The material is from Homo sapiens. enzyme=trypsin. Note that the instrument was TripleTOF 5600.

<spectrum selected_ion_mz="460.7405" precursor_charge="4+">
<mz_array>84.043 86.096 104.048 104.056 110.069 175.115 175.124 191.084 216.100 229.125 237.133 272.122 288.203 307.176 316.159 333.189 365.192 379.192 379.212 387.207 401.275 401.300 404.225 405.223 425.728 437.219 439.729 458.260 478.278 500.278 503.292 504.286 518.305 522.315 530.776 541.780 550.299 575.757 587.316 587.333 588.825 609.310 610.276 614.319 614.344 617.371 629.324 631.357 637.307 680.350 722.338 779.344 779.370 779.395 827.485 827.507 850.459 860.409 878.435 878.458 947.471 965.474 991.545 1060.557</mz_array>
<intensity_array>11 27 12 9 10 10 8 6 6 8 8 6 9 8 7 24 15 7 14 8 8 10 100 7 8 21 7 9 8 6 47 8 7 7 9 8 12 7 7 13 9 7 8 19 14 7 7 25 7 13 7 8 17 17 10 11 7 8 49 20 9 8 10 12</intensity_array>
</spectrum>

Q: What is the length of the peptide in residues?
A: It has 17 residues.

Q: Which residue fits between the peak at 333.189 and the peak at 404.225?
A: Spacing 71.036 -> alanine (A), residue mass 71.037.

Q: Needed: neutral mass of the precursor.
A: 1838.933 Da, obtained as 4 × (m/z − 1.00728).

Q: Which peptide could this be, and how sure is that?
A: LQHVEDGVLSMQVASAR
Confidence in the match: 99%
Other possibilities: none

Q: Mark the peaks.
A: [(333.189, "y3"), (404.225, "y4"), (503.292, "y5"), (631.357, "y6"), (379.212, "b3"), (478.278, "b4"), (722.338, "b6"), (779.370, "b7"), (878.435, "b8"), (439.729, "b8(2+)"), (316.159, "y3-NH3"), (614.319, "y6-NH3"), (307.176, "y6-H2O(2+)"), (860.409, "b8-H2O"), (1060.557, "b10-H2O"), (530.776, "b10-H2O(2+)"), (237.133, "internal HV"), (272.122, "internal DGV"), (365.192, "internal QHV"), (86.096, "imm(L/I)"), (110.069, "imm(H)")]

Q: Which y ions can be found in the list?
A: y3, y4, y5 and y6.

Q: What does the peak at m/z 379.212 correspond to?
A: The signal at m/z 379.212 is annotated b3: the first 3 residues (LQH), charge 1+.

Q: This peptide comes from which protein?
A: Cytoskeleton-associated protein 4 (CKAP4, Q07065), residues 413 to 429.

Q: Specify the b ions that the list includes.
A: b3, b4, b6, b7 and b8.